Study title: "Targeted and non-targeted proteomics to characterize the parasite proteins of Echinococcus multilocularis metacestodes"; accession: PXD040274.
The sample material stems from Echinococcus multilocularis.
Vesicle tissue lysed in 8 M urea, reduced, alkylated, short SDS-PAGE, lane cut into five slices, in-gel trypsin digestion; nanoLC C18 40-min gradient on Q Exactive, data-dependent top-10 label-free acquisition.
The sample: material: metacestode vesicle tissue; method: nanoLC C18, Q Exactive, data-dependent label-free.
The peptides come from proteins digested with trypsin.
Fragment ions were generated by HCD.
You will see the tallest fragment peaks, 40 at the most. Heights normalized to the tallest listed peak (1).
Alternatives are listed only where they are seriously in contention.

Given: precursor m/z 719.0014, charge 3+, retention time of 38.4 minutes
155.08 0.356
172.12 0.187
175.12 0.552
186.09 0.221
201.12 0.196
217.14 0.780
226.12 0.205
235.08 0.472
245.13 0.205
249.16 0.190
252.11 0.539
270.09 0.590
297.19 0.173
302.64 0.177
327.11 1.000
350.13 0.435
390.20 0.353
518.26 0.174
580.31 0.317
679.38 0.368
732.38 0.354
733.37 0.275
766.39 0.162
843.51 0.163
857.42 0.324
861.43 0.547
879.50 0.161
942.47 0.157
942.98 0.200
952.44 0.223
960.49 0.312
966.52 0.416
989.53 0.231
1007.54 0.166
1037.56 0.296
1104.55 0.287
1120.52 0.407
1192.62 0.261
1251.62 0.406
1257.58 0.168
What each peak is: 175.12 y1 | 733.37 y6 | 861.43 y7 | 960.49 y8 | 1120.52 y9 | 1257.58 y10 | 952.44 y16^2 | 252.11 b2 | 235.08 b2-NH3
Assignment: NHSVDTIMHC[Carbamidomethyl]VQMLENAR, good
Precursor mass error: +2.6 ppm; Bonds covered: 7 of 17; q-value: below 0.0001; Protein: Retinaldehyde binding protein (EmuJ_001146700, A0A068YGH9); Location: 124-141; Order not fixed by the main ion series: N1-H2, S3-M8, M13-A17